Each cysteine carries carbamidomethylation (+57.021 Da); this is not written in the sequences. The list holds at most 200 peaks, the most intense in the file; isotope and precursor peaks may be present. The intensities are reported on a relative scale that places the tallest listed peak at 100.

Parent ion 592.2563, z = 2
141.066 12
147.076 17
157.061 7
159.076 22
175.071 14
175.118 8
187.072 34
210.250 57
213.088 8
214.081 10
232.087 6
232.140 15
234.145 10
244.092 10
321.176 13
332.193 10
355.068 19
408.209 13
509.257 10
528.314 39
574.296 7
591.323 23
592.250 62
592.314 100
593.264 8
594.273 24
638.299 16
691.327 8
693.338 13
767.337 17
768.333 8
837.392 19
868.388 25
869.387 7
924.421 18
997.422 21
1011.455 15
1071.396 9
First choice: GEETEETSSSK 0.99
Modified residues: none
Elemental formula: C45H74N12O25
Mass error: +7.8 ppm
Intensity explained: 34%
Bonds covered: 8 of 10
Species: Homo sapiens
Neutral mass: 1182.498 Da
Order not fixed by the main ion series: G1-E2, S10-K11
Matched peaks: 234.15 (y2), 321.18 (y3), 408.21 (y4), 509.26 (y5), 638.30 (y6), 767.34 (y7), 868.39 (y8), 997.42 (y9), 187.07 (b2), 159.08 (a2), 592.25 (p^2), 869.39 (y8 M+1)

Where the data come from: The sample was obtained from Homo sapiens. Digest: trypsin. Data were collected with HCD fragmentation on LTQ Orbitrap.